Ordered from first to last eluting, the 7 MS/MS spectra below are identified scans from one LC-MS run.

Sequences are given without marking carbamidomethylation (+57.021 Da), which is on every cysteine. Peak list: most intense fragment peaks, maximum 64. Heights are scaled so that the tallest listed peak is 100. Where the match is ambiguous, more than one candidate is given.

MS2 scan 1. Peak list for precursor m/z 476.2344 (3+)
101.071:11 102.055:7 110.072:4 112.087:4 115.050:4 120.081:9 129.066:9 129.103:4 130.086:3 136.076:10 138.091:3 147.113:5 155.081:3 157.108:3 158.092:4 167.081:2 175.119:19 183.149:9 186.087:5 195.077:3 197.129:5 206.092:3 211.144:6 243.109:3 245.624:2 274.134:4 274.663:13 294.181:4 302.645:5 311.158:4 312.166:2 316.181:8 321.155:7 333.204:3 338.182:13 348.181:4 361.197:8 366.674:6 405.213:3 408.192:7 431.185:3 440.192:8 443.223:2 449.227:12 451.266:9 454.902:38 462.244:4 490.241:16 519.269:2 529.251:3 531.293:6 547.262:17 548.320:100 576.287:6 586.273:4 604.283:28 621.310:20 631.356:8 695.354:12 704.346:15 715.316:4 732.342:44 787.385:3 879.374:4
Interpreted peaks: immonium Q 101.07, immonium E 102.06, immonium R-NH3 112.09, internal GG 115.05, immonium F 120.08, immonium Y 136.08, y1-H2O 157.11, y1-NH3 158.09, y1 175.12, internal PL-CO 183.15, internal GQ 186.09, internal PL 211.14, internal GGQ 243.11, b4++ 245.62, b5++ 274.13, y4++ 274.66, b6++ 302.65, y5-CH4SO++ 316.18, y2-NH3 321.16, a3 333.20, y2 338.18, y5++ 348.18, b3 361.20, b7++ 366.67, b8-H2O++ 431.19, b8++ 440.19, y3 451.27, precursor-CH4SO+++ 454.90, a4 462.24, b4 490.24, a5 519.27, b5-H2O 529.25, y4-NH3 531.29, b5 547.26, y4 548.32, a6 576.29, b6-H2O 586.27, b6 604.28, y5-CH4SO 631.36, y5 695.35, a7 704.35, b7-NH3 715.32, b7 732.34, b8 879.37
Potential peptides:
#1 RGFEGGQM[Oxidation]PLYR	90%
#2 RGFEGGQM[Oxidation]PIYR	10%
PTMs: oxidation on M8
Molecular formula: C62H95N19O18S
Theoretical neutral mass: 1425.6823 Da
Explained intensity: 83%
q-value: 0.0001
Precursor neutral mass: 1425.681 Da
Stretches of unproven order: R1-F3

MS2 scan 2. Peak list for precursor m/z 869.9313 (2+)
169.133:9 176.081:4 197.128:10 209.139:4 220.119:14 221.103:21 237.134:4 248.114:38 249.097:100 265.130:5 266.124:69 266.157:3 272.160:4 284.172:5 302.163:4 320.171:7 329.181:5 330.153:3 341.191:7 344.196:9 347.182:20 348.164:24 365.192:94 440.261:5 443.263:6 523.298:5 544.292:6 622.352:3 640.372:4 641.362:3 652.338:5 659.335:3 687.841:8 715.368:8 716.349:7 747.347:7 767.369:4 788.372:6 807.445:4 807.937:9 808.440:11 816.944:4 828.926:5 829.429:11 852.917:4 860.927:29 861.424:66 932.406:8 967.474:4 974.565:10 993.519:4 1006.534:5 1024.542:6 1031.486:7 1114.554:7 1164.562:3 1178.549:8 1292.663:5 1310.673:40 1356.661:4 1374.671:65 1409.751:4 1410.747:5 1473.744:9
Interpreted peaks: internal VP-CO 169.13, internal VP 197.13, internal HV-CO 209.14, internal HV 237.13, b2-H2O 248.11, b2-NH3 249.10, b2 266.12, y2 284.17, y3 341.19, internal PVF 344.20, b3-H2O 347.18, b3-NH3 348.16, b3 365.19, y4 440.26, internal VPVF 443.26, y5-CH4SO 523.30, b5-NH3 544.29, y6-CH4SO 652.34, internal PVFVTD 659.34, y12++ 687.84, y6 716.35, y7-CH4SO 767.37, b14-NH3++ 788.37, b7 807.45, precursor-H2O++ 860.93, precursor-NH3++ 861.42, y8 932.41, y9 1031.49, y10-CH4SO 1114.55, y10 1178.55, y12-CH4SO 1310.67, y12-H2O 1356.66, y12 1374.67, y13 1473.74
Potential peptides:
#1 QHVPVFVTDEM[Oxidation]VGHK	99%
PTMs: oxidation on M11
Molecular formula: C77H119N21O23S
Theoretical neutral mass: 1737.8508 Da
Explained intensity: 79%
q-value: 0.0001
Precursor neutral mass: 1737.848 Da
Stretches of unproven order: Q1-H2, P4-V5, T8-D9, E10-M11, H14-K15

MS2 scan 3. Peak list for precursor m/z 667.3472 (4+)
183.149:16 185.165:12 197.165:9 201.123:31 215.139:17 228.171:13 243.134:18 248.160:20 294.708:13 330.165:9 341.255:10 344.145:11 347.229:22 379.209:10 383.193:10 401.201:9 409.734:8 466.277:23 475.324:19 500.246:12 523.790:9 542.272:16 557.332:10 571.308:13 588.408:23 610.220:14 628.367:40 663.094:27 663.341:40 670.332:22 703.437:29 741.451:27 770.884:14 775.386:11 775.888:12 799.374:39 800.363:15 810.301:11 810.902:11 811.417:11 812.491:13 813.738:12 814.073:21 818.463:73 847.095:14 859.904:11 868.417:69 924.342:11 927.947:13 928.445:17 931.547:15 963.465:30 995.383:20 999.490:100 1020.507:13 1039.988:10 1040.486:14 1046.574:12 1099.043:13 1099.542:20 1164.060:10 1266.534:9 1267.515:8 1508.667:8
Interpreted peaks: internal VT 201.12, internal LE-CO 215.14, b2 228.17, internal LE 243.13, y2 248.16, y5++ 294.71, internal LES 330.17, b3 341.26, internal DID 344.15, y3 347.23, internal LESA 401.20, y7++ 409.73, y8++ 466.28, y4 475.32, y9++ 523.79, b5 557.33, y5 588.41, b6 628.37, precursor-NH3++++ 663.09, precursor-NH3++++ isotope 663.34, y6 703.44, b7 741.45, y14++ 770.88, b15++ 775.39, b15++ isotope 775.89, b16++ 810.90, b8 812.49, y23+++ 813.74, y23+++ isotope 814.07, y7 818.46, b17-NH3++ 859.90, b17++ 868.42, y17++ 927.95, y17++ isotope 928.45, y8 931.55, y18++ 963.47, b20++ 1039.99, b20++ isotope 1040.49, y9 1046.57, y21++ 1099.04, y21++ isotope 1099.54
Potential peptides:
#1 KVLESAIANAEHNDGADIDDLKVTK	99%
PTMs: none
Molecular formula: C113H188N32O42
Theoretical neutral mass: 2665.3559 Da
Explained intensity: 67%
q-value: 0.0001
Precursor neutral mass: 2665.360 Da
Stretches of unproven order: K1-V2, N9-E11, H12-G15, T24-K25

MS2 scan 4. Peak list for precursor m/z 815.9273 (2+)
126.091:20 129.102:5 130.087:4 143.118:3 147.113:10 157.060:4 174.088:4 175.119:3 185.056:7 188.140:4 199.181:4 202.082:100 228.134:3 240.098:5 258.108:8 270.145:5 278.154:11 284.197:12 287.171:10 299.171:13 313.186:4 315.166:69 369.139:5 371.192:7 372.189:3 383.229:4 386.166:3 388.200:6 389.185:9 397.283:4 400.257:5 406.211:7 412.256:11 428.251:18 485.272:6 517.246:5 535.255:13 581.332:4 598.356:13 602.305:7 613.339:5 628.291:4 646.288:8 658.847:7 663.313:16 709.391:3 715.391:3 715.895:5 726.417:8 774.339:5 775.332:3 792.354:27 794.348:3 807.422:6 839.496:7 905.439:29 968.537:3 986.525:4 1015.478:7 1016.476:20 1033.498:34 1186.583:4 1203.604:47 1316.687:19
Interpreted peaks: immonium K(ac)-NH3 126.09, y1-H2O 129.10, y1-NH3 130.09, immonium K(ac) 143.12, y1 147.11, a2 174.09, b2-NH3 185.06, b2 202.08, internal NI 228.13, internal EQ-H2O 240.10, internal EQ 258.11, y2 278.15, internal IK[Acetyl] 284.20, a3 287.17, internal K[Acetyl]Q 299.17, b3 315.17, internal QIE 371.19, internal QEQ 386.17, y3-H2O 388.20, y3-NH3 389.19, internal IIK[Acetyl] 397.28, a4 400.26, y3 406.21, internal IK[Acetyl]Q 412.26, b4 428.25, y4-H2O 517.25, y4 535.26, b5-NH3 581.33, b5 598.36, y9++ 602.31, y5-NH3 646.29, y10++ 658.85, y5 663.31, b6-NH3 709.39, y11++ 715.39, y11++ isotope 715.90, b6 726.42, y6-H2O 774.34, y6-NH3 775.33, y6 792.35, b7 839.50, y7 905.44, b8 968.54, y8-H2O 1015.48, y8-NH3 1016.48, y8 1033.50, y9-NH3 1186.58, y9 1203.60, y10 1316.69
Potential peptides:
#1 SNIIK[Acetyl]QIEQEQMK	99%
PTMs: acetylation on K5
Molecular formula: C69H119N19O24S
Theoretical neutral mass: 1629.8396 Da
Explained intensity: 91%
Precursor neutral mass: 1629.840 Da
Stretches of unproven order: S1-N2

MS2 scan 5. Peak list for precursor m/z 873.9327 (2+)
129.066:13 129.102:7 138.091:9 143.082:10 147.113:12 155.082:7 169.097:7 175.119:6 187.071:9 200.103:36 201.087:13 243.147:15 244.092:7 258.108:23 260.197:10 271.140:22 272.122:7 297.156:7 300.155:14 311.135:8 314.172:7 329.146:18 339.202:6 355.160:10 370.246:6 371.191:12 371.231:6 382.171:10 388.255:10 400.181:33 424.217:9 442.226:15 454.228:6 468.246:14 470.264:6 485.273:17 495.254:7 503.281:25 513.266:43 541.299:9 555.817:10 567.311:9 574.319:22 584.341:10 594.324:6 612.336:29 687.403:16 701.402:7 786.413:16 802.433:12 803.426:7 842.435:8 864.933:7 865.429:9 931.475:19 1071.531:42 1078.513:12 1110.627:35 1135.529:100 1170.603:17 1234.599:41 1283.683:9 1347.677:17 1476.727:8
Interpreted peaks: internal AG 129.07, y1-H2O 129.10, b2 143.08, y1 147.11, internal AD 187.07, b3 200.10, internal AE 201.09, a4 243.15, internal DQ 244.09, internal GAE 258.11, y2 260.20, b4 271.14, internal DLA 300.16, internal AEL 314.17, internal AGAE 329.15, y3-H2O 370.25, internal GAEL 371.19, y3-NH3 371.23, b5-H2O 382.17, y3 388.26, b5 400.18, y4-H2O 485.27, b6-H2O 495.25, y4 503.28, b6 513.27, y5 574.32, a7 584.34, b7-H2O 594.32, b7 612.34, y6 687.40, y7 802.43, precursor-H2O++ 864.93, precursor-H2O++ isotope 865.43, y8 931.48, y10-CH4SO 1071.53, y9 1078.51, y10 1135.53, y11-CH4SO 1170.60, y11 1234.60, y12-CH4SO 1283.68, y12 1347.68, y13 1476.73
Potential peptides:
#1 AAGAELVGM[Oxidation]EDLADQIK	99%
PTMs: oxidation on M9
Molecular formula: C73H123N19O28S
Theoretical neutral mass: 1745.8506 Da
Explained intensity: 78%
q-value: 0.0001
Precursor neutral mass: 1745.851 Da
Stretches of unproven order: none

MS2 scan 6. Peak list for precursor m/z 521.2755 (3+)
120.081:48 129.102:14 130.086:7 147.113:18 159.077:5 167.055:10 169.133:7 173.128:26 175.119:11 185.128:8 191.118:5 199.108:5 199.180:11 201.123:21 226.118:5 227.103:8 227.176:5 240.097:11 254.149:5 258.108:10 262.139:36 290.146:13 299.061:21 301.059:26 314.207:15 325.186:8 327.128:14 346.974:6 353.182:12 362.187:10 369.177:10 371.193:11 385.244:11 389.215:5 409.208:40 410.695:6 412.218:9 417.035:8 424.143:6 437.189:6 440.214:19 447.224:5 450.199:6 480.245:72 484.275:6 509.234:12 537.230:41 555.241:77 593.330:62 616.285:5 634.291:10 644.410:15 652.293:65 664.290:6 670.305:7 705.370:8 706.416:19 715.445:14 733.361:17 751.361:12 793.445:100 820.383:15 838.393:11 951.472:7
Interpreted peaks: immonium F 120.08, y1-H2O 129.10, y1-NH3 130.09, y1 147.11, a2 159.08, internal SL-CO 173.13, internal IA 185.13, internal LI-CO 199.18, internal SL 201.12, internal LI 227.18, y2 262.14, internal SLI 314.21, b4-H2O 327.13, internal SLIA 385.24, y3 409.21, b5-H2O 440.21, internal IAFD 447.22, y4 480.25, b6-H2O 555.24, y5 593.33, b7-H2O 652.29, b7 670.31, y6 706.42, b8-H2O 751.36, y7 793.45, b9-H2O 838.39, b10-H2O 951.47
Potential peptides:
#1 DATGIDPVSLIAFDK	99%
PTMs: none
Molecular formula: C70H112N16O24
Theoretical neutral mass: 1560.8035 Da
Explained intensity: 66%
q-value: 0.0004
Precursor neutral mass: 1560.805 Da
Stretches of unproven order: D1-P7

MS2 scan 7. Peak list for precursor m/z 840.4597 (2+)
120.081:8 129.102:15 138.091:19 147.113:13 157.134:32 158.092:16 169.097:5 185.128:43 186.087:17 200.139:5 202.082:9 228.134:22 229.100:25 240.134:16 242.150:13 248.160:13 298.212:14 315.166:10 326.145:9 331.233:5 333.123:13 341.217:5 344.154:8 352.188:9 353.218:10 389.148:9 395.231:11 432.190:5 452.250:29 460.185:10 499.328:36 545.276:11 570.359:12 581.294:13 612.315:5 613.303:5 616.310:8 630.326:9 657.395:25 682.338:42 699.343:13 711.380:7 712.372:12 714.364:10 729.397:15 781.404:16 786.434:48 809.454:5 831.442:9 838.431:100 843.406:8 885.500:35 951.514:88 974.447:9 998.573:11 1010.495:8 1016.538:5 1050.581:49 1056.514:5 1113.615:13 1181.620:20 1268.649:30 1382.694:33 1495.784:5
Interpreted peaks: immonium F 120.08, y1-H2O 129.10, y1 147.11, a2 157.13, b2 185.13, internal LN-CO 200.14, internal NS 202.08, internal LN 228.13, y2 248.16, b3 298.21, internal LNS 315.17, internal NSM 333.12, internal LLN 341.22, y3 395.23, internal NSMV 432.19, y4 452.25, y5 581.29, b6-H2O 612.32, b6-NH3 613.30, b6 630.33, y6 682.34, b7-H2O 711.38, b7-NH3 712.37, b7 729.40, y7 781.40, precursor-H2O++ 831.44, y8 838.43, y9 951.51, b10 998.57, y10 1050.58, y11 1181.62, y12 1268.65, y13 1382.69, y14 1495.78
Potential peptides:
#1 ALLNSMVIGVTEGFTK	99%
PTMs: none
Molecular formula: C75H126N18O23S
Theoretical neutral mass: 1678.8964 Da
Explained intensity: 63%
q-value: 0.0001
Precursor neutral mass: 1678.905 Da
Stretches of unproven order: A1-L2

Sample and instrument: Experimental condition: method: data-dependent acquisition. Protease for the digest: trypsin. Method used for fragmentation: HCD.